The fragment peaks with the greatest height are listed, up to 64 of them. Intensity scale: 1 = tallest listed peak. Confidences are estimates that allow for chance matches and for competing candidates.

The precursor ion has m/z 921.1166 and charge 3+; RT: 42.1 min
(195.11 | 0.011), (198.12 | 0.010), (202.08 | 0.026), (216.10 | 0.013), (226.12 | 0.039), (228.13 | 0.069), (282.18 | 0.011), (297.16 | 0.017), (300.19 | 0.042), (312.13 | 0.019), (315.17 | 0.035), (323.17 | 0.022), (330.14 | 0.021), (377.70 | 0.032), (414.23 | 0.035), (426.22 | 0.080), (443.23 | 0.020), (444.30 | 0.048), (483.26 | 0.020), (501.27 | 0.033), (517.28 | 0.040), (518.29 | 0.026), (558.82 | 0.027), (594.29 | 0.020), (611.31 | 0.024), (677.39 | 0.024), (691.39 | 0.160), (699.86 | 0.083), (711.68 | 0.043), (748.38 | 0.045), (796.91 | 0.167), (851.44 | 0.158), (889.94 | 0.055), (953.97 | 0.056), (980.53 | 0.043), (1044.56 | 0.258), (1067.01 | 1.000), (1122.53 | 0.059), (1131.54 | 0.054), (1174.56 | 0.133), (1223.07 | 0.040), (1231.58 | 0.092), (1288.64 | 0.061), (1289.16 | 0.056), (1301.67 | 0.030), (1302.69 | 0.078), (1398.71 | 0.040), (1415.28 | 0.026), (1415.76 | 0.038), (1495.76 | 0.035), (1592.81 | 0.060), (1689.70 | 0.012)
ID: SVLNSQPEQTNAGEVASSQSSTDLRR (0.90)
Modifications: none; Elemental formula: C110H185N37O46; Monoisotopic mass: 2760.3274 Da; Precursor error: +0.2 ppm; Intensity explained: 53%; Protein: Histone-lysine N-methyltransferase NSD3 (Nsd3, Q6P2L6); Precursor neutral mass: 2760.328 Da; Order not shown by the fragments: S1-L3, P7-E8, T10-D23, L24-R26
Fragment matches:
198.12  internal QP-CO
202.08  internal NS
216.10  internal SQ
226.12  internal QP
228.13  internal LN
282.18  b3-H2O
297.16  internal LNS-H2O
300.19  b3
312.13  internal NSQ-H2O
315.17  internal LNS
330.14  internal NSQ
414.23  b4
443.23  internal LNSQ
444.30  y3
483.26  b5-H2O
501.27  b5
611.31  b6-H2O
889.94  y17^2+
953.97  y18^2+
1067.01  y20^2+
1122.53  y21-NH3^2+
1174.56  y22^2+
1223.07  y23-NH3^2+
1231.58  y23^2+

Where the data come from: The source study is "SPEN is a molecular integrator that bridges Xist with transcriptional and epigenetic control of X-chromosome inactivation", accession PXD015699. Sampled organism(s): Mus musculus. The sample: material: nuclear extract; extract: GFP-trap immunoprecipitate. The proteins were cleaved with trypsin. The instrument in this experiment was Q Exactive HF-X; ions were fragmented by HCD.